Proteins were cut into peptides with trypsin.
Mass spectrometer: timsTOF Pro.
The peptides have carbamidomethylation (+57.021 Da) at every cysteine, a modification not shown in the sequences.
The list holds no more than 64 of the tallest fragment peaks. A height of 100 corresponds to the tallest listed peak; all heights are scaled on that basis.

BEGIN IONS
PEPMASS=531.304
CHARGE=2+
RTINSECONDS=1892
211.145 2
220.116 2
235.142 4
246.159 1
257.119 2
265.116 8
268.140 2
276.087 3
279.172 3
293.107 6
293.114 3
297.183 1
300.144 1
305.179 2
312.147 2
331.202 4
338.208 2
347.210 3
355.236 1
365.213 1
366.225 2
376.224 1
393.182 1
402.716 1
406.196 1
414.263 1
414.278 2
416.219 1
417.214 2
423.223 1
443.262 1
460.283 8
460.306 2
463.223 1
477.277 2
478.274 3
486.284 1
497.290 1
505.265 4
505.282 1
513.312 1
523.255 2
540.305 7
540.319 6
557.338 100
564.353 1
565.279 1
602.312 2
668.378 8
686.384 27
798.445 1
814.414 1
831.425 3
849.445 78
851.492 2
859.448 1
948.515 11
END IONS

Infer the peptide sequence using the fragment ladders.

Precursor m/z = 531.304, charge = 2+, neutral mass = 1060.593 Da.

The y ions, taken from the C-terminus, build up from water plus a proton (19.018):
y2 246.159: +227.141 = perhaps A + R, or L/I + N, or Q + V (order unknown)
y3 347.210: +101.051 = T
y4 460.283: +113.073 = L/I
y5 557.338: +97.055 = P
y6 686.384: +129.046 = E
y7 849.445: +163.061 = Y
y8 948.515: +99.070 = V
Step from the final y ion to the whole peptide (MH+): 113.09 = L/I

For the b series, read from the N-terminus and start from a proton (1.007):
b? 376.224: +375.217 = a gap, left open
b? 505.265: +129.041 = E
b? 602.312: +97.047 = P

That gives LVYEPLT[227.141]; these steps do not settle the rest. L is written for L/I.

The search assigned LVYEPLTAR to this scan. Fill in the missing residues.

- AR: calculated 227.138, observed 227.141
The whole peptide comes to 1060.592 Da, against 1060.593 measured.

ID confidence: high, 99%
Labelled peaks: 211.145 [internal-PL] | 246.159 [y2] | 265.116 [internal-YE-CO] | 279.172 [y5++] | 293.114 [internal-YE] | 347.210 [y3] | 376.224 [b3] | 416.219 [y7-H2O++] | 443.262 [y4-NH3] | 460.283 [y4] | 505.265 [b4] | 540.319 [y5-NH3] | 557.338 [y5] | 602.312 [b5] | 668.378 [y6-H2O] | 686.384 [y6] | 798.445 [b7-H2O] | 831.425 [y7-H2O] | 849.445 [y7] | 948.515 [y8]